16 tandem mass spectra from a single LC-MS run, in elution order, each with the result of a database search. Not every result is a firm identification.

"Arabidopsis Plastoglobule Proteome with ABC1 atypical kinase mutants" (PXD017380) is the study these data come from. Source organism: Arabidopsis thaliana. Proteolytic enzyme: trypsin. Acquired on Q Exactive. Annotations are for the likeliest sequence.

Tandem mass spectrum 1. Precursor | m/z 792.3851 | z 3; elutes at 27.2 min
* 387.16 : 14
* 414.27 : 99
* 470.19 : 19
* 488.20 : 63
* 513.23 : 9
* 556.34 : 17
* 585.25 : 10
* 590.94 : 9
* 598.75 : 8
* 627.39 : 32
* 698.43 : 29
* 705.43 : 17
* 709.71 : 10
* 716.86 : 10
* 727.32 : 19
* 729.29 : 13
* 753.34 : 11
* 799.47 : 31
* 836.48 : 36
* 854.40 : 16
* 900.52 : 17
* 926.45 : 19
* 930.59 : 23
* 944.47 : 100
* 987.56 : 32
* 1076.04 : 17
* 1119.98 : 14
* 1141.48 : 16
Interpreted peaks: y(4) (414.27), b(5)-H2O (470.19), b(5) (488.20), y(6) (556.34), b(6) (585.25), y(7) (627.39), y(8) (698.43), y(16)-H2O 2+ (716.86), b(8) (753.34), y(9) (799.47), b(9) (854.40), y(10) (900.52), y(21) 2+ (944.47), y(11) (987.56)
Leading candidate: AAEDTPPATASSDSSSTTAAAAPAKV
P(correct): 0.90
Chemical formula: C97H159N27O42
Observed mass: 2374.133 Da
Residues whose order the peaks leave open: A1-T5, P7-A8, A10-S15, P23-V26

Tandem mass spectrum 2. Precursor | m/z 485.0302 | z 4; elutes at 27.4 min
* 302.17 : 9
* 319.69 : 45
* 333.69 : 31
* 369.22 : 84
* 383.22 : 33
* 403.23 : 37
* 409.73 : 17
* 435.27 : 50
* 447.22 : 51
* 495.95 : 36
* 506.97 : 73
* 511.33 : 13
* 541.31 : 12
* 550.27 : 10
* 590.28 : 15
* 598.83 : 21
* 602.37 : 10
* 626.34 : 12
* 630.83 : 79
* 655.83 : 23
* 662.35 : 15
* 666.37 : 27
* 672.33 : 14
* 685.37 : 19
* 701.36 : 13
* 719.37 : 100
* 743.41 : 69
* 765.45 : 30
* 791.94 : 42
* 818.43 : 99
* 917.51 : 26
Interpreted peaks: y(8) 2+ (409.73), y(4) (447.22), y(14) 3+ (495.95), y(12) 2+ (630.83), y(6) (662.35), internal PPKPM(+15.99)V (666.37), y(7)-H2O (701.36), y(7) (719.37), y(14) 2+ (743.41), y(15) 2+ (791.94), y(8) (818.43), y(9) (917.51)
Leading candidate: AGLIPPKPM(+15.99)VVVGSKN(+0.98)GQK
P(correct): 0.70
Alternatives: AGLIPPKP(+15.99)MVVVGSKN(+0.98)GQK - 0.10
Observed mass: 1936.092 Da

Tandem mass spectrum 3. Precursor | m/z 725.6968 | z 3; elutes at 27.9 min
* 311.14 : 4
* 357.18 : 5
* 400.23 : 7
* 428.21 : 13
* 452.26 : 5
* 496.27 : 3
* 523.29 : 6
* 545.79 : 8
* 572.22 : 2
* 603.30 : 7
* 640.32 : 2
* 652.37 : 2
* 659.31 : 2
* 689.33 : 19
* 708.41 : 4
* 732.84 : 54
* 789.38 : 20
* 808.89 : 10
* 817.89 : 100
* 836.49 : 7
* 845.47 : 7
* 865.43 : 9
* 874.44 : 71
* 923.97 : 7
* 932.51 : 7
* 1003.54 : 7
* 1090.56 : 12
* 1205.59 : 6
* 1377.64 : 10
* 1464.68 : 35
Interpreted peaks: b(4)-H2O (311.14), internal GAEV (357.18), b(5) (428.21), y(5) (523.29), y(10) 2+ (545.79), y(11) 2+ (603.30), y(13) 2+ (689.33), y(6) (708.41), y(14) 2+ (732.84), y(15) 2+ (789.38), y(16)-H2O 2+ (808.89), y(16) 2+ (817.89), y(7) (845.47), y(17)-H2O 2+ (865.43), y(17) 2+ (874.44), y(18) 2+ (923.97), y(8) (932.51), y(9) (1003.54), y(10) (1090.56), y(11) (1205.59), y(13) (1377.64), y(14) (1464.68)
Leading candidate: AGAEVIGISGDDSASHK(+57.02)AFASK
P(correct): 0.65
Observed mass: 2174.069 Da

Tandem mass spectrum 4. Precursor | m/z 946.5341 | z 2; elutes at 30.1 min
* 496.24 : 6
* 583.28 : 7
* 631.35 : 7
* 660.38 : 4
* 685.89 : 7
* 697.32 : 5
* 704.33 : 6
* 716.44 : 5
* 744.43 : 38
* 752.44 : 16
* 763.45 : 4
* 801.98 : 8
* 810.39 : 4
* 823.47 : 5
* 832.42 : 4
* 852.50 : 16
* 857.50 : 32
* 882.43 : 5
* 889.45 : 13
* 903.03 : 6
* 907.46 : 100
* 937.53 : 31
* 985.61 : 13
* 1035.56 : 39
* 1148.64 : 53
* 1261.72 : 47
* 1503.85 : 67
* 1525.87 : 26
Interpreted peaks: y(4) (496.24), y(5) (583.28), b(6) (631.35), y(6) (697.32), internal PLNSEY (704.33), a(7) (716.44), b(7) (744.43), y(13) 2+ (752.44), b(14) 2+ (763.45), y(14) 2+ (801.98), y(7) (810.39), y(15) 2+ (852.50), b(8) (857.50), y(8)-H2O (889.45), y(16) 2+ (903.03), y(8) (907.46), precursor-H2O 2+ (937.53), b(9) (985.61), y(9) (1035.56), y(10) (1148.64), y(11) (1261.72), y(13) (1503.85), b(14) (1525.87)
Leading candidate: STTVGK(+57.02)LLKPLNSEYGK
P(correct): 0.75
Observed mass: 1891.054 Da

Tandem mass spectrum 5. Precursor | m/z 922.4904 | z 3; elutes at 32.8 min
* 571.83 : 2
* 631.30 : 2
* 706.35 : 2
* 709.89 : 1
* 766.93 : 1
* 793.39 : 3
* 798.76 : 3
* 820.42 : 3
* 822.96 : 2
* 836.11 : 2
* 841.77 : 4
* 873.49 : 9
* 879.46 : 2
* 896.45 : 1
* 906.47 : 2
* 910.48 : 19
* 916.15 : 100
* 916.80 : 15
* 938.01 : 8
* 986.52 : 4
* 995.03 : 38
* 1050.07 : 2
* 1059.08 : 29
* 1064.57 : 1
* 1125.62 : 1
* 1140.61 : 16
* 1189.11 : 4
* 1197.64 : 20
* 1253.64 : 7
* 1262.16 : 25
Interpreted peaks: y(9) 2+ (571.83), y(11) 2+ (709.89), y(19) 3+ (798.76), y(13) 2+ (822.96), y(14) 2+ (873.49), precursor-H2O 3+ (916.15), y(15) 2+ (938.01), y(16)-NH3 2+ (986.52), y(16) 2+ (995.03), y(17)-H2O 2+ (1050.07), y(17) 2+ (1059.08), y(9)-NH3 (1125.62), y(18) 2+ (1140.61), y(19)-NH3 2+ (1189.11), y(19) 2+ (1197.64), y(20)-NH3 2+ (1253.64), y(20) 2+ (1262.16)
Leading candidate: QLENYKNETILFEQQRTINQVR with an M+1 precursor
P(correct): 0.90
Chemical formula: C120H194N36O39
Protein's organism: Arabidopsis thaliana
Observed mass: 2764.449 Da (M+1 peak)
Residues whose order the peaks leave open: Q1-L2, F12-E13, Q14-R22

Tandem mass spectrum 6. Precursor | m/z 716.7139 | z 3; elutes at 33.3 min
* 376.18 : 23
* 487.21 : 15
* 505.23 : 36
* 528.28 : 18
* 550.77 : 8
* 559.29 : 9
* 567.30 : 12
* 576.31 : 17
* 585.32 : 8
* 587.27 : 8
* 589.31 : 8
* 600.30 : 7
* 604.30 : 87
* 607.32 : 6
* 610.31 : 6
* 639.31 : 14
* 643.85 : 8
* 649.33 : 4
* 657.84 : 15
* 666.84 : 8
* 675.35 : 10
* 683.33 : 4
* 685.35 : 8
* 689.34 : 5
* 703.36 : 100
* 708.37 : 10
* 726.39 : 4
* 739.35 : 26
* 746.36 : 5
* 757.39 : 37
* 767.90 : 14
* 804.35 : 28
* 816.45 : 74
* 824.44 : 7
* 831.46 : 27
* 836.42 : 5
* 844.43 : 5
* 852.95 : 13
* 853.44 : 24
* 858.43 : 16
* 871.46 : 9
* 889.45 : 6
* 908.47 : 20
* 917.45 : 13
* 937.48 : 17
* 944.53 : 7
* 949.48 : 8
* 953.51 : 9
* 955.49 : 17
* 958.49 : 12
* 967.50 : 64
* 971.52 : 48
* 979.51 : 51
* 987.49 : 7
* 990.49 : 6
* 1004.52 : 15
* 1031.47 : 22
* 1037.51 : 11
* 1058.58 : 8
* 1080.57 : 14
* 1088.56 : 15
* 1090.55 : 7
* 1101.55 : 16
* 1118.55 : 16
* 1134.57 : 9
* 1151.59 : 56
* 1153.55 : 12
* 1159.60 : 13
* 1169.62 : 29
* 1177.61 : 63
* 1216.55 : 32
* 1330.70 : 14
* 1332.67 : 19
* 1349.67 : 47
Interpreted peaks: y(4)-H2O (487.21), y(4) (505.23), b(11)-H2O 2+ (576.31), b(11) 2+ (585.32), y(5)-NH3 (587.27), y(10) 2+ (589.31), y(5) (604.30), b(12)-H2O 2+ (657.84), b(12) 2+ (666.84), y(6)-H2O (685.35), y(6) (703.36), y(13) 2+ (767.90), y(7) (816.45), y(14) 2+ (824.44), y(15)-NH3 2+ (844.43), y(15) 2+ (852.95), y(16)-NH3 2+ (908.47), b(9)-H2O (953.51), y(17)-H2O 2+ (958.49), y(17) 2+ (967.50), b(9) (971.52), y(8) (979.51), y(9) (1080.57), y(10)-H2O (1159.60), b(11) (1169.62), y(10) (1177.61), b(12) (1332.67), y(12) (1349.67)
Leading candidate: TLTQGLK(+57.02)GDPTYLVVENDK
P(correct): 0.75
Observed mass: 2147.120 Da

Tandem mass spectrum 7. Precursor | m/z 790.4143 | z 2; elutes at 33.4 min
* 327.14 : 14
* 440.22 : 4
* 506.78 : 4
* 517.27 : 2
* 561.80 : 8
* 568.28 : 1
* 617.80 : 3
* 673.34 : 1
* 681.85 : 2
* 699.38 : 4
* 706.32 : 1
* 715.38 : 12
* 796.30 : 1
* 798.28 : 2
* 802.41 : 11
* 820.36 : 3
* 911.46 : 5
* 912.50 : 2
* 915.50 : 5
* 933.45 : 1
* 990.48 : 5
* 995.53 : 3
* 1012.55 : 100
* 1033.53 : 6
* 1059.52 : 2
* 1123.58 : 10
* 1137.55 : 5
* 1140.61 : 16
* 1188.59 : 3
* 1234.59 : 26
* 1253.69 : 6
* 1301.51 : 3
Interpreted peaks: no ion series assigned
Leading candidate: no confident match
Observed mass: 1578.814 Da

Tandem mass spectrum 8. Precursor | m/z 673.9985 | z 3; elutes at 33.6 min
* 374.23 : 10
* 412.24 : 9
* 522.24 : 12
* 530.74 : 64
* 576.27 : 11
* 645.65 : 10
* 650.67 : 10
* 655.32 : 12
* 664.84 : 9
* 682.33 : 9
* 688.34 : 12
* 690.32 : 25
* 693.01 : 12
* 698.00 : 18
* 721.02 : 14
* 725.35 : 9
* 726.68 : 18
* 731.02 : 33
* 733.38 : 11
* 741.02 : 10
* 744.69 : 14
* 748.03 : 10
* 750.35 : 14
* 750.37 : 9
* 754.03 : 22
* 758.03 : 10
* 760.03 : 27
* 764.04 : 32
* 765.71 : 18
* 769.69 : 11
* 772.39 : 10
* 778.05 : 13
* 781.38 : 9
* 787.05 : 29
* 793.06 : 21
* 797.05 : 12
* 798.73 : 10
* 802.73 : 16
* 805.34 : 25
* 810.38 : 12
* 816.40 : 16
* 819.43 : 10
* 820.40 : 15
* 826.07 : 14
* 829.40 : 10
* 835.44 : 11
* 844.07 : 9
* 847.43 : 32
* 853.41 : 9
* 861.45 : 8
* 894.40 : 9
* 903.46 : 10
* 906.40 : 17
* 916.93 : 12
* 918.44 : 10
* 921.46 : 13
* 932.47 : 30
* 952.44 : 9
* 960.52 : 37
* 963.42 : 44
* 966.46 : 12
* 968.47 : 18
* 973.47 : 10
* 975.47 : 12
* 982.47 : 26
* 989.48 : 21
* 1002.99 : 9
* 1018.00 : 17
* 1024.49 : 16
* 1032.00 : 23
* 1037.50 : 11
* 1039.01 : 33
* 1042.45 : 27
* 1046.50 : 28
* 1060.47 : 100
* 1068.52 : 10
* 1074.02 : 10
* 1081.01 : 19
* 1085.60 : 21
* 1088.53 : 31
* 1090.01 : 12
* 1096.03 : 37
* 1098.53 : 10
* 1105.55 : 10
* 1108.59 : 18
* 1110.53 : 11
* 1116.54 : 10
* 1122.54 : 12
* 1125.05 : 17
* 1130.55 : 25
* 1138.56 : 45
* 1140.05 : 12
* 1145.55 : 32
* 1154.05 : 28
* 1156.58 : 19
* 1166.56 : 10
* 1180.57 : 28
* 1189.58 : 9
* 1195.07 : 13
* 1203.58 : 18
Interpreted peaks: y(10) 2+ (530.74), y(5) (576.27), y(6) (690.32), b(8) (733.38), y(15) 2+ (750.35), y(7) (805.34), a(10) (819.43), b(10) (847.43), y(8) (906.40), y(20)-NH3 2+ (952.44), b(11) (960.52), y(9) (963.42), y(10)-H2O (1042.45), y(10) (1060.47)
Leading candidate: VGGPPLPS(+27.99)GGLPGTDNSDQAR
P(correct): 0.25
Alternatives: (+27.99)-VGGPPLPSGGLPGTDNSDQAR - 0.10
Observed mass: 2018.974 Da

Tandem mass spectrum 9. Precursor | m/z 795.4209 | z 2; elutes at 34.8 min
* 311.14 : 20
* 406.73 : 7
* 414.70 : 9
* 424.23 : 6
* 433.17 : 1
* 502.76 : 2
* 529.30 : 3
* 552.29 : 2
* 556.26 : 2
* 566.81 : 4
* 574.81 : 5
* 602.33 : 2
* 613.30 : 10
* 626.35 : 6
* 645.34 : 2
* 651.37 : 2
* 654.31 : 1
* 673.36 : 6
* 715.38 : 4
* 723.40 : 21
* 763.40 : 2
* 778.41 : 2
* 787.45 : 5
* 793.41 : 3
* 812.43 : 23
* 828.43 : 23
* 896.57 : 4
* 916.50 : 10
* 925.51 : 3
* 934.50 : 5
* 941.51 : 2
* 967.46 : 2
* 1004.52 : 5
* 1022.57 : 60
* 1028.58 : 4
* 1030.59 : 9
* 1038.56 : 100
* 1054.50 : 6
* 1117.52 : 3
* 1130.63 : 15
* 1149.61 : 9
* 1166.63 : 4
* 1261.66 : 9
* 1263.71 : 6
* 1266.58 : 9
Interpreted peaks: b(2) (311.14), y(8) 2+ (406.73), b(3) (424.23), b(4) (552.29), y(11)-H2O 2+ (574.81), y(7) (715.38), b(6) (778.41), y(8) (812.43), y(9) (925.51), y(10) (1038.56), y(11)-NH3 (1149.61), y(11) (1166.63)
Leading candidate: FYLQP(+15.99)LPPTEAAAR
P(correct): 0.35
Observed mass: 1588.827 Da

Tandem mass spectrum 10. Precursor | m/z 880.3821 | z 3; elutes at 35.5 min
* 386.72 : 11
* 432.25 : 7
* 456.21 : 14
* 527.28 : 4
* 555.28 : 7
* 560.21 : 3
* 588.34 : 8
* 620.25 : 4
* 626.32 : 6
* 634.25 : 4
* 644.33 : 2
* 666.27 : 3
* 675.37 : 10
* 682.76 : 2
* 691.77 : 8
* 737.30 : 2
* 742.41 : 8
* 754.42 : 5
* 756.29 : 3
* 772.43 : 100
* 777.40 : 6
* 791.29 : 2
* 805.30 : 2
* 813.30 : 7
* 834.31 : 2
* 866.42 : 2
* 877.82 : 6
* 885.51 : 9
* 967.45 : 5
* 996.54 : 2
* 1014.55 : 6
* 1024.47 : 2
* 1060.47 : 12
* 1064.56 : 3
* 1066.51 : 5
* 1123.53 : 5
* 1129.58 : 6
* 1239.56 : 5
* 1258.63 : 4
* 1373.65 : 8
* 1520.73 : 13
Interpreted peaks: no ion series assigned
Leading candidate: no reliable match
Observed mass: 2638.124 Da

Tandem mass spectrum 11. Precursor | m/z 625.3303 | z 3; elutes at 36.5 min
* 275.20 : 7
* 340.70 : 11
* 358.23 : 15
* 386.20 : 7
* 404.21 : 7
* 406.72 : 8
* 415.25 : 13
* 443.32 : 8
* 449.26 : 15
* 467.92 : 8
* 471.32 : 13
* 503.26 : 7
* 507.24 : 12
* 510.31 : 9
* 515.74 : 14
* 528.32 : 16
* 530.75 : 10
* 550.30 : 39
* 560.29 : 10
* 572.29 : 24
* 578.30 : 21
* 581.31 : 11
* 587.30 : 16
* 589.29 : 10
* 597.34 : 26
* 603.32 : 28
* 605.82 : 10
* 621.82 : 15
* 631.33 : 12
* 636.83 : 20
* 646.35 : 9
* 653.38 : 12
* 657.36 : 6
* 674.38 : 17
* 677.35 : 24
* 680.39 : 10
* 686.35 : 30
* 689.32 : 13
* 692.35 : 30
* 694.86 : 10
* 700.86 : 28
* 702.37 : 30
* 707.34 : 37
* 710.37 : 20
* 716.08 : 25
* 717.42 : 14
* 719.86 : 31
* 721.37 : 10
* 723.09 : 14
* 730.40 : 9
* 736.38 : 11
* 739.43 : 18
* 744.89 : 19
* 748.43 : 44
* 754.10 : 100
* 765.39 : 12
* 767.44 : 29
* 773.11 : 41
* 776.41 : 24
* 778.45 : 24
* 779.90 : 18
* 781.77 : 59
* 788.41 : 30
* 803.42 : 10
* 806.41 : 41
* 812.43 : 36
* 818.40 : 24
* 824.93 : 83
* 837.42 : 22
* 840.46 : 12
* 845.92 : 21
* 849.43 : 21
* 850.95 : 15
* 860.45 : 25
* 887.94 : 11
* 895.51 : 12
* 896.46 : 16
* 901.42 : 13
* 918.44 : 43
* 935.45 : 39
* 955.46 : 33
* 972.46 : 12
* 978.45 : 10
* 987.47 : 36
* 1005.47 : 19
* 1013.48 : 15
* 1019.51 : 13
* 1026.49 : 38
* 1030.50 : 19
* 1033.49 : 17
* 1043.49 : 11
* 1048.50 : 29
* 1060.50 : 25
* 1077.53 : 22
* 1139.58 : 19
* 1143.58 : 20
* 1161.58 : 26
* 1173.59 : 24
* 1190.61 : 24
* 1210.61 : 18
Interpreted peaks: y(4)-H2O (386.20), y(4) (404.21), y(12) 2+ (605.82), b(13) 2+ (621.82), b(7)-H2O (646.35), y(14) 2+ (719.86), y(15) 2+ (776.41), y(8) (818.40), y(16) 2+ (824.93), y(17) 2+ (860.45), y(9) (955.46), y(10) (1026.49), y(11) (1139.58), y(12) (1210.61)
Leading candidate: GPAPLS(+27.99)LALAHADIDEAGK
P(correct): 0.85
Chemical formula: C82H132N22O28
Observed mass: 1872.969 Da
Residues whose order the peaks leave open: G1-P2, S6-L7, A12-D13, I14-D15, E16-K19

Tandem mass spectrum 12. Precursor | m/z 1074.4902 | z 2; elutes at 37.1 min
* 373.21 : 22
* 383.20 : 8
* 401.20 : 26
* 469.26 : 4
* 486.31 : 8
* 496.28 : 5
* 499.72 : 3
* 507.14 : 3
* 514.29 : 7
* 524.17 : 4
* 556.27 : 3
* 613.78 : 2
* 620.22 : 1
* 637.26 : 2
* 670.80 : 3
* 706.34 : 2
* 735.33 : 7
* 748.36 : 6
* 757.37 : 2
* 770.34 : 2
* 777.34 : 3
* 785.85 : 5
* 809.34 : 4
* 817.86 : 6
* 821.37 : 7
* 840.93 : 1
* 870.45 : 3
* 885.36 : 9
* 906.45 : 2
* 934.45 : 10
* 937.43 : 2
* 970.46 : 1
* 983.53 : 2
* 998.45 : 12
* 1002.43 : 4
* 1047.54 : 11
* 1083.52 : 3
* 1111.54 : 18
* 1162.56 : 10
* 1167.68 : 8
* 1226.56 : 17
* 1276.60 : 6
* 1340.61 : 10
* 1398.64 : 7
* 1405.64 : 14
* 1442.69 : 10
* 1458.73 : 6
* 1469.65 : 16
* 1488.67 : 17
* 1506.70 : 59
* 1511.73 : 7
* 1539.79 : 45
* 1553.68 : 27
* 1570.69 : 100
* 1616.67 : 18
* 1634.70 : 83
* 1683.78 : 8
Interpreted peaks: b(4)-H2O (383.20), b(4) (401.20), b(5)-H2O (496.28), y(4)-NH3 (507.14), b(5) (514.29), y(4) (524.17), y(5)-NH3 (620.22), y(5) (637.26), internal PLQMM(+31.99)H (770.34), y(13)-CH4SO 2+ (785.85), y(13)-NH3 2+ (809.34), y(13) 2+ (817.86), b(9) (983.53), y(8) (1002.43), b(12) (1398.64), b(13) (1511.73), y(13)-CH4SO (1570.69), y(13)-H2O (1616.67), y(13) (1634.70), y(14)-CH4SO (1683.78)
Leading candidate: TEGLIPLQMM(+31.99)HDIIDNEM(+15.99)
P(correct): 0.35
Alternatives: TEGLIPLQM(+31.99)MHDIIDNEM(+15.99) - 0.05
Observed mass: 2146.966 Da

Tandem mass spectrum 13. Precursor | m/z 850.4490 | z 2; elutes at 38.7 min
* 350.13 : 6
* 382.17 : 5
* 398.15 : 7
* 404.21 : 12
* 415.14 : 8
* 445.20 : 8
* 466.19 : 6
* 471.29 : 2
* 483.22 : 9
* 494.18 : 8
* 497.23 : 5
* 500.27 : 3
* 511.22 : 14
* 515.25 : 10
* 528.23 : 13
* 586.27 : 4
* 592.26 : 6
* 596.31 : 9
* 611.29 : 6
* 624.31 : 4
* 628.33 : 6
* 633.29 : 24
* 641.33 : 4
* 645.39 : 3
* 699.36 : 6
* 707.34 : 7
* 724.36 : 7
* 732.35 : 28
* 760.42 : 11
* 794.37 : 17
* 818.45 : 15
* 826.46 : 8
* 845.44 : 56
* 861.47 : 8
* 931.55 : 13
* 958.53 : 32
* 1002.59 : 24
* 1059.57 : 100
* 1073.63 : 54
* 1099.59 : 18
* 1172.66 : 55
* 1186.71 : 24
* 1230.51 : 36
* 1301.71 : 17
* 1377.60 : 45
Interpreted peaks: y(3) (404.21), b(5)-NH3 (511.22), b(6)-NH3 (624.31), y(5) (633.29), b(6) (641.33), b(7)-H2O (724.36), y(6) (732.35), y(7) (845.44), y(8) (958.53), y(9) (1059.57), y(10) (1172.66), y(11) (1301.71)
Leading candidate: IGNNEITILVNDAE(+57.02)K
P(correct): 0.40
Alternatives: IGNNEITILVNDAEK(+57.02) - 0.30; IGNNEITILVND(+57.02)AEK - 0.05
Observed mass: 1698.883 Da

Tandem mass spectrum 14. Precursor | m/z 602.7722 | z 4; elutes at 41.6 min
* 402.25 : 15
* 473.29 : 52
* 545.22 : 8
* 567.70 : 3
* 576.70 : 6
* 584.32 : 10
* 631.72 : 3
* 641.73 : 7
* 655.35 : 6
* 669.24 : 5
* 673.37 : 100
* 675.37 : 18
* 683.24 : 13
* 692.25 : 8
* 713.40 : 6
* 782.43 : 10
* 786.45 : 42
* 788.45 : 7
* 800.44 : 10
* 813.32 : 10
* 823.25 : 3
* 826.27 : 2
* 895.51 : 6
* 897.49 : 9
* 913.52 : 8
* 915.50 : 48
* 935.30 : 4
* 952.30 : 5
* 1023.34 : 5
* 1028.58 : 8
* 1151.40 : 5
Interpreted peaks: y(3) (402.25), y(4) (473.29), b(5) (545.22), y(5)-H2O (584.32), y(6)-H2O (655.35), y(6) (673.37), y(7) (786.45), y(8)-H2O (897.49), y(8) (915.50), b(8) (952.30), b(9) (1023.34), y(9) (1028.58), b(10) (1151.40)
Leading candidate: NSDIDPQEAQQTLEIAEANLR with an iron(III) ion in place of three protons (+52.911 Da) (unlocalised)
P(correct): 0.90
Protein's organism: Arabidopsis thaliana
Observed mass: 2407.060 Da

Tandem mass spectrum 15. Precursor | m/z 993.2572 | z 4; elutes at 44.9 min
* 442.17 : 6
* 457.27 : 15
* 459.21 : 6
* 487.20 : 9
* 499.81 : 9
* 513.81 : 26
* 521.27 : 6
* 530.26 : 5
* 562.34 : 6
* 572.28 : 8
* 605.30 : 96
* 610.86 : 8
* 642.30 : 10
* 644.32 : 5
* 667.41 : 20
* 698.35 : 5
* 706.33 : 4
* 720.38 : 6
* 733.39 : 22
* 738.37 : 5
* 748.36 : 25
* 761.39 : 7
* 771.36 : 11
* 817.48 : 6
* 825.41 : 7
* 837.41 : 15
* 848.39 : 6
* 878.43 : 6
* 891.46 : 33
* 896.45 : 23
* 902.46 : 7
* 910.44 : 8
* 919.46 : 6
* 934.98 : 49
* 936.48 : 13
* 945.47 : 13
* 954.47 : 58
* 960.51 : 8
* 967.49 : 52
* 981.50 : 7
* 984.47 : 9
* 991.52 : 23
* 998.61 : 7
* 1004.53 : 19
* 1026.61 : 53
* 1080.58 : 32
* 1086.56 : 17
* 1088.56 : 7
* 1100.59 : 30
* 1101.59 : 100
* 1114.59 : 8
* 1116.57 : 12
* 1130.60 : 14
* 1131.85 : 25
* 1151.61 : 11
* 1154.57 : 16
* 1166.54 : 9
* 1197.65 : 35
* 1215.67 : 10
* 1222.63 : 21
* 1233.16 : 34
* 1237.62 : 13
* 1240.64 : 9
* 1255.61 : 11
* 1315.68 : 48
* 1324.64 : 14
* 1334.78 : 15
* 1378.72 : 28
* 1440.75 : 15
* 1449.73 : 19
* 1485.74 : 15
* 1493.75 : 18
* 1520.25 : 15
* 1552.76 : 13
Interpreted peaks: b(8) 2+ (457.27), b(9) 2+ (513.81), b(10) 2+ (562.34), b(11) 2+ (610.86), b(12) 2+ (667.41), a(9) (998.61), b(9) (1026.61), b(21) 2+ (1197.65), b(36) 3+ (1222.63), b(22) 2+ (1233.16)
Leading candidate: RKPTVYAPLPPLPAEW(+31.99)SPFTLASDDGGAATAAGDLVSGAA
P(correct): 0.35
Observed mass: 3969.000 Da

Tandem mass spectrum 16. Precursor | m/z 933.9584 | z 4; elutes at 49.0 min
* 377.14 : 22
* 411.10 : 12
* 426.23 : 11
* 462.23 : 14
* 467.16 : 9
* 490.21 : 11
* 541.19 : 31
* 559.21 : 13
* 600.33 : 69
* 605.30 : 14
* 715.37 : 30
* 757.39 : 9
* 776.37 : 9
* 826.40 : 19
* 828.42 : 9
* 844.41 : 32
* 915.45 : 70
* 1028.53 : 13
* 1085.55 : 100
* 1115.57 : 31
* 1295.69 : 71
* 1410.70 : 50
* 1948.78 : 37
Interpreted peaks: b(3) (377.14), y(5) (600.33), y(6) (715.37), b(7) (757.39), y(7)-H2O (826.40), b(8) (828.42), y(7) (844.41), b(9) (915.45), y(9) (1028.53), y(10) (1085.55), y(12) (1295.69), y(13) (1410.70)
Leading candidate: GEW(+3.99)LPGLASPDYLTGSLAGDNGFDPLGLAEDPENLK
P(correct): 0.35
Observed mass: 3731.804 Da